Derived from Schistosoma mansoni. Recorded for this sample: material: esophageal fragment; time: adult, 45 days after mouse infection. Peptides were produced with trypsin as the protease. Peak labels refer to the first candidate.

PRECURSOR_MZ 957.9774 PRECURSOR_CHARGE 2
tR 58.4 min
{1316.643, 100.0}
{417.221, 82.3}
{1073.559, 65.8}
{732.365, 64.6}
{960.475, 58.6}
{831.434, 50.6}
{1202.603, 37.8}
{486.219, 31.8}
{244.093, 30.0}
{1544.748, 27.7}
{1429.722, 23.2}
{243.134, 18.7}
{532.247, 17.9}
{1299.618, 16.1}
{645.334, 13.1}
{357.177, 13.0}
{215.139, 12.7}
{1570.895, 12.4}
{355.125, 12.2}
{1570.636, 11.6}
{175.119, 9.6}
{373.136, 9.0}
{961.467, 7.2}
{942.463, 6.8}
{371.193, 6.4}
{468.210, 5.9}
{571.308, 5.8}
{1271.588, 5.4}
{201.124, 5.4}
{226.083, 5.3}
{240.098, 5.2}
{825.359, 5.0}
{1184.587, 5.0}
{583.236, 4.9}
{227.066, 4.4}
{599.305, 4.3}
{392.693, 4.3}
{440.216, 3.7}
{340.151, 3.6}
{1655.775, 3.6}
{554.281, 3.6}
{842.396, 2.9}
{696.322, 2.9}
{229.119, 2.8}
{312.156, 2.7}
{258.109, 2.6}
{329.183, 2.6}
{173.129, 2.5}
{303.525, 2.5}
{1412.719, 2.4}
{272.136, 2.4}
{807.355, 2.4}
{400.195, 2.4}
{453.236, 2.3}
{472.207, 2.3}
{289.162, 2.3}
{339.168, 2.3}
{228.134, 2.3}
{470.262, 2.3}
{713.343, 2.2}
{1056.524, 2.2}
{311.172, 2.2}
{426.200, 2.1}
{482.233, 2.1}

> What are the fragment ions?
m/z 175.119: y1
m/z 289.162: y2
m/z 417.221: y4
m/z 532.247: y5
m/z 645.334: y6
m/z 732.365: y7
m/z 831.434: y8
m/z 960.475: y9
m/z 1073.559: y10
m/z 1202.603: y11
m/z 1316.643: y12
m/z 1429.722: y13
m/z 1544.748: y14
m/z 243.134: b2
m/z 371.193: b3
m/z 486.219: b4
m/z 599.305: b5
m/z 713.343: b6
m/z 842.396: b7
m/z 272.136: y2-NH3
m/z 400.195: y4-NH3
m/z 942.463: y9-H2O
m/z 1056.524: y10-NH3
m/z 1184.587: y11-H2O
m/z 1299.618: y12-NH3
m/z 1655.775: y15-NH3
m/z 468.210: b4-H2O
m/z 696.322: b6-NH3
m/z 825.359: b7-NH3
m/z 215.139: a2
m/z 571.308: a5
m/z 173.129: internal SL-CO
m/z 201.124: internal SL
m/z 228.134: internal IN
m/z 229.119: internal DI
m/z 240.098: internal EQ-H2O
m/z 244.093: internal QD
m/z 258.109: internal EQ
m/z 355.125: internal EQD-H2O
m/z 357.177: internal QDI
m/z 373.136: internal EQD
m/z 470.262: internal INEL
m/z 472.207: internal DINE

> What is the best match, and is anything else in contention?
LEQDINELEVSLDGANR (99%)